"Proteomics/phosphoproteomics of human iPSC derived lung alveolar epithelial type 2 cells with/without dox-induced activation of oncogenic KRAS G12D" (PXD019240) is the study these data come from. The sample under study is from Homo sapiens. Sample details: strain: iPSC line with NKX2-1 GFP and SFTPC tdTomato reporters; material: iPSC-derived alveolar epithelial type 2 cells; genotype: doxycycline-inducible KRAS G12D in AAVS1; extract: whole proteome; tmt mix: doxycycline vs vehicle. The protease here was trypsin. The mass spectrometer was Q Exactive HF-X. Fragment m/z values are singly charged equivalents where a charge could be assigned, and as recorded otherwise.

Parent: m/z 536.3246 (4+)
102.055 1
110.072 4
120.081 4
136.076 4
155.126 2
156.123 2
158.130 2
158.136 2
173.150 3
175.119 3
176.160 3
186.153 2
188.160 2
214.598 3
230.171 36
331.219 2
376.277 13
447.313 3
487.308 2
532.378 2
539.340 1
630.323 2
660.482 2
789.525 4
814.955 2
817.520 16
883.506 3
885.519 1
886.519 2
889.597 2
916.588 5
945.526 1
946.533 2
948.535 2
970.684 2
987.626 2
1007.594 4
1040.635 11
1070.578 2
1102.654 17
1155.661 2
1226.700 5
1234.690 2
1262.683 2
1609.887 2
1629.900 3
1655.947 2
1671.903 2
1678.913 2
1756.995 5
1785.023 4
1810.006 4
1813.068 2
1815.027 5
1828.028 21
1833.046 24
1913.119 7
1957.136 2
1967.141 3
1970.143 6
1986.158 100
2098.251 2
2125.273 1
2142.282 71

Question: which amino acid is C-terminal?
K, lysine.

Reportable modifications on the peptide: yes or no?
Yes. Present: a TMT 6/10/11-plex tag on the N-terminus, a TMT 6/10/11-plex tag on K2, carbamidomethylation on C7, a TMT 6/10/11-plex tag on K9 and a TMT 6/10/11-plex tag on K10.

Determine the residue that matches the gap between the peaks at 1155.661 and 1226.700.
Gap 71.039: alanine (A), residue mass 71.037.

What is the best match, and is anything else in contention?
* (+229.16)-TK(+229.16)EVADC(+57.02)FK(+229.16)K(+229.16), probability 0.99

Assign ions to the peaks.
102.055 imm(E), 120.081 imm(F), 230.171 intact tag, 331.219 b1, 376.277 y1, 660.482 a2, 789.525 a3, 817.520 b3, 916.588 b4, 987.626 b5, 1040.635 y4, 1102.654 b6, 1155.661 y5, 1226.700 y6, 1234.690 a7, 1262.683 b7, 2142.282 parent

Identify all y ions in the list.
y1, y4, y5 and y6.

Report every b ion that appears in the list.
b1, b3, b4, b5, b6 and b7.

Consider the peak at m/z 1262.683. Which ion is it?
The peak at m/z 1262.683 is assigned to b7, which represents the first 7 residues (TKEVADC), charge 1+.